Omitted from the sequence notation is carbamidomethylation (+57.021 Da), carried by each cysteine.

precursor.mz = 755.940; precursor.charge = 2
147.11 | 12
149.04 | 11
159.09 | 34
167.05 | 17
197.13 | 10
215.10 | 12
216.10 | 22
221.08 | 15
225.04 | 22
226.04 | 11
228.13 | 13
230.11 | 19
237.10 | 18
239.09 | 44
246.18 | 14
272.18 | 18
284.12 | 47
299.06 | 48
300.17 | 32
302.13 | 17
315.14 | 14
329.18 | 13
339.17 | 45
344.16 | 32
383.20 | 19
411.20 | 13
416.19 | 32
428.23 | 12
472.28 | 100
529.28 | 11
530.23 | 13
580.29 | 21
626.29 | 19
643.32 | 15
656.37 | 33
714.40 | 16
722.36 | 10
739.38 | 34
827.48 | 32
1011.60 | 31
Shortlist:
1. VDSVVAILEIPEVK: confident
PTMs: none | Monoisotopic mass: 1509.8654 Da | Explained intensity: 32% | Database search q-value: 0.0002 | Protein match: Eukaryotic translation initiation factor 3 subunit E (eif-3.E, O61820) | Organism: Caenorhabditis elegans
Fragment matches:
mz,ion
147.11,y1
246.18,y2
472.28,y4
714.40,y6
827.48,y7
1011.60,y9
215.10,b2
302.13,b3
284.12,b3-H2O
383.20,b4-H2O

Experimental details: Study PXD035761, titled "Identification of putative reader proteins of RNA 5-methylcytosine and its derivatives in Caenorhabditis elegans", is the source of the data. Material from Caenorhabditis elegans was analysed. Experimental condition: material: whole worm lysate, RNA bait pulldown; time: gravid adult; medium: NGM plates with E. coli HB101. Proteolytic enzyme: trypsin. Tandem mass spectra were obtained on Q Exactive. The peak lists were processed by MaxQuant, which moves fragments of known charge to their 1+ m/z.